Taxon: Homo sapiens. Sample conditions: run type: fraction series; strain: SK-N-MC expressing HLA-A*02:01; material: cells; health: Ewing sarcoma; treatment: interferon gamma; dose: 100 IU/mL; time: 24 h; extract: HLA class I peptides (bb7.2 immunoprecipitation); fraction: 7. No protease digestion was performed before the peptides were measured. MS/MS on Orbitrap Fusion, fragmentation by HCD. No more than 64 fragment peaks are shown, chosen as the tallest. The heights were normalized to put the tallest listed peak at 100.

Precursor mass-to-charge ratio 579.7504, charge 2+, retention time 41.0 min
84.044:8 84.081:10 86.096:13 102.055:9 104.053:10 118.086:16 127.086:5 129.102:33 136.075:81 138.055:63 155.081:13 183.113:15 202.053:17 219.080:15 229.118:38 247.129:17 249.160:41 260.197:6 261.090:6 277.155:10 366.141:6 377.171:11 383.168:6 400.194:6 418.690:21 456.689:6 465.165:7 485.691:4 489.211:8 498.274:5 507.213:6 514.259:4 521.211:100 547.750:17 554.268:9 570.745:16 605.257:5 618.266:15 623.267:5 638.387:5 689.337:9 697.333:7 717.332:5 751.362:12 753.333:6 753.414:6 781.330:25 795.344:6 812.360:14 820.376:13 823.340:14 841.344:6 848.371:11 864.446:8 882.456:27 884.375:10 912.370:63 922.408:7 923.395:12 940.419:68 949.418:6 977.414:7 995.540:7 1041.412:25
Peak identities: 84.044 imm E-H2O; 102.055 imm E; 104.053 imm M; 118.086 y1; 136.075 imm Y; 155.081 b2-CH4SO; 219.080 b2; 229.118 y2-H2O; 247.129 y2; 261.090 internal ME; 400.194 internal QDR; 456.689 b7(2+); 521.211 b8(2+); 547.750 precursor-CH4SO(2+); 554.268 b5-CH4SO; 570.745 precursor-H2O(2+); 618.266 b5; 697.333 y5; 717.332 b6-CH4SO; 753.333 a6; 781.330 b6; 812.360 y6; 848.371 b7-CH4SO; 884.375 a7; 912.370 b7; 922.408 y7-H2O; 923.395 y7-NH3; 940.419 y7; 977.414 b8-CH4SO; 1041.412 b8
Proposed sequence: AM[Oxidation]QDRYMEV, 99%
Modified residues: oxidation on M2; Molecular formula: C47H75N13O17S2; Calculated monoisotopic mass: 1157.4845 Da; Precursor mass error: +1.5 ppm; Explained intensity: 61%; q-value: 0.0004; Protein match: Splicing factor 3A subunit 3 (SF3A3, Q12874); Protein's organism: Homo sapiens; Neutral mass: 1157.486 Da
Another precursor seems to contribute: YLEDKSYKL, 2+, precursor 579.81. Ions: 260.197 y2; 277.155 b2; 638.387 y5; 753.414 y6; 882.456 y7; 995.540 y8